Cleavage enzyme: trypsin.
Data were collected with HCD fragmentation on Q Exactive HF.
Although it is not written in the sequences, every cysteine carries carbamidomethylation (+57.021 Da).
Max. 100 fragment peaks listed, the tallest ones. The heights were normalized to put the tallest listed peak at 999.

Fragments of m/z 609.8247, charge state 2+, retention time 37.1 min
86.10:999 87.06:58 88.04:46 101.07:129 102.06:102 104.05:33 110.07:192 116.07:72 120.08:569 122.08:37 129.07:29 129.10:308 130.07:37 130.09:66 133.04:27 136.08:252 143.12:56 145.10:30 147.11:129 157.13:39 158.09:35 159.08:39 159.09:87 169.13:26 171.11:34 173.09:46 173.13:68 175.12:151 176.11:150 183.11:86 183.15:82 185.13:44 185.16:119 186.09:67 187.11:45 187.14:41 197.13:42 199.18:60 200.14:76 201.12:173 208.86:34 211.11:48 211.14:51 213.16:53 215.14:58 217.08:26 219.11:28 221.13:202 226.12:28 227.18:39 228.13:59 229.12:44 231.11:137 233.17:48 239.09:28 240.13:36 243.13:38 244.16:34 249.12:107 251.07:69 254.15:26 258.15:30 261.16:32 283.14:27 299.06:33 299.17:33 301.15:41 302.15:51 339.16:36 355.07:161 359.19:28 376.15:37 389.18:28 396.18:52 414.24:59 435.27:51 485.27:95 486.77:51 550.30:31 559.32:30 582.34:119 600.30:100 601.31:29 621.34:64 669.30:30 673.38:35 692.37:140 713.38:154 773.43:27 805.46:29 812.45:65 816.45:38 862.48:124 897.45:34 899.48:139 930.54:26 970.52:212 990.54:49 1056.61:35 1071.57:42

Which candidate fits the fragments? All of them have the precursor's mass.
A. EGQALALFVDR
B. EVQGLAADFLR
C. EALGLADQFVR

It is B, EVQGLAADFLR.

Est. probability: 99%
Peak labels:
86.10: immonium L/I
88.04: immonium D
101.07: immonium Q
102.06: a1
120.08: immonium F
158.09: y1-NH3
175.12: y1
201.12: a2
211.11: b2-H2O
229.12: b2
299.17: internal QGL
339.16: b3-H2O
396.18: b4-H2O
435.27: y3
486.77: y9-H2O^2
550.30: y4
601.31: precursor-NH3^2
621.34: y5
692.37: y6
805.46: y7
862.48: y8
990.54: y9